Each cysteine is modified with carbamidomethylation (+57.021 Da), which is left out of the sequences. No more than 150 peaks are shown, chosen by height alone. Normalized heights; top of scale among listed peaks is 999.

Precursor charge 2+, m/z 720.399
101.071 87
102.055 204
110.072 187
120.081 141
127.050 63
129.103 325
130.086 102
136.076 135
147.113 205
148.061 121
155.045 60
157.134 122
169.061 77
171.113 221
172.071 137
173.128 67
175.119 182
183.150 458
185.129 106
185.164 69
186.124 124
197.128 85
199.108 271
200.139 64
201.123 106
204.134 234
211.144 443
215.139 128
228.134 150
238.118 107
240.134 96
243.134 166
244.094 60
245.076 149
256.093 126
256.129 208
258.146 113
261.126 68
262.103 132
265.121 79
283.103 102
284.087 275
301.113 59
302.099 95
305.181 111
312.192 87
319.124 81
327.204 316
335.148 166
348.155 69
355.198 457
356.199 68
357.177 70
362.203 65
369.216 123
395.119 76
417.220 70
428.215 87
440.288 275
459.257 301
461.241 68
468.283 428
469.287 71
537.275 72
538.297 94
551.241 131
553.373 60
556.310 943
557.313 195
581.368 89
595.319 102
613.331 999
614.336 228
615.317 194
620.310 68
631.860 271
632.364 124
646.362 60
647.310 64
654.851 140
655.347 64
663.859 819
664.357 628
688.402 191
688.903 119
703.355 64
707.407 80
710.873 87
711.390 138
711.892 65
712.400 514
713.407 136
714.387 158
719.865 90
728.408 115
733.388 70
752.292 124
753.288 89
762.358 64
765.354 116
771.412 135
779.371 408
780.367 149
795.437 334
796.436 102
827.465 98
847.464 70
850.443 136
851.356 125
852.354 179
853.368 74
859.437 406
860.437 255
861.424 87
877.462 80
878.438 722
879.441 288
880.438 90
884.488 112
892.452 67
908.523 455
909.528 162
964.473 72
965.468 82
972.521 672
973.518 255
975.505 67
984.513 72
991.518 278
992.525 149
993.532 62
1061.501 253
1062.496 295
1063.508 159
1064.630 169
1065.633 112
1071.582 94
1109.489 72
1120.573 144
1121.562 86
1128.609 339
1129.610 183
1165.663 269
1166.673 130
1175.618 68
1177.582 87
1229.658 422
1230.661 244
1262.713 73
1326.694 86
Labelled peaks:
129.103: y1-18
130.086: y1-17
147.113: y1
171.113: internal PT-28
183.150: a2
186.124: y2-18
199.108: internal PT
204.134: y2
211.144: b2
238.118: internal PTG-18
240.134: internal TGV-18
256.129: internal PTG
258.146: internal TGV
261.126: internal LM[Oxidation]
305.181: y3
312.192: b3
355.198: internal PTGV
356.199: internal PTGV+i
362.203: y4
369.216: b4
417.220: internal GVLM[Oxidation]
440.288: a5
459.257: y5
468.283: b5
469.287: b5+i
538.297: y6-18
553.373: a6
556.310: y6
557.313: y6+i
581.368: b6
595.319: y7-18
613.331: y7
614.336: y7+i
615.317: internal PTGVLM[Oxidation]
631.860: y14-64^2
632.364: y14-64^2+i
654.851: y14-18^2
655.347: y14-18^2+i
663.859: y14^2
664.357: y14^2+i
688.402: p-64^2
688.903: p-64^2+i
711.390: p-18^2
711.892: p-18^2+i
712.400: y8
713.407: y8+i
728.408: b7
795.437: y9-64
796.436: y9-64+i
827.465: b8
859.437: y9
860.437: y9+i
884.488: b9
908.523: y10-64
909.528: y10-64+i
972.521: y10
973.518: y10+i
1071.582: y11
1128.609: y12
1129.610: y12+i
1165.663: y13-64
1166.673: y13-64+i
1229.658: y13
1230.661: y13+i
1262.713: y14-64
Leading candidate: IPTGVLM[Oxidation]VGPPGTGK - firm
Monoisotopic mass: 1438.7854 Da; Bonds covered: 14 of 14; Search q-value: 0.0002; Protein match: ATP-dependent zinc metalloprotease FtsH (ftsH, Q9KU86); Neutral mass: 1438.783 Da

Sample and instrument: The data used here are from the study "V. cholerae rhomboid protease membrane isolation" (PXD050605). The sample was obtained from Vibrio cholerae O1 biovar El Tor str. N16961. Cells lysed by French Press, membranes pelleted by ultracentrifugation, SDS-PAGE gel cut into 10 bands, in-gel trypsin digestion, nanoLC-MS/MS on Orbitrap Fusion Lumos, data-dependent acquisition. Conditions of this sample: strain: N16961; material: membrane fraction; fraction: gel band 10. The protease used was trypsin. Instrument | Orbitrap Fusion Lumos.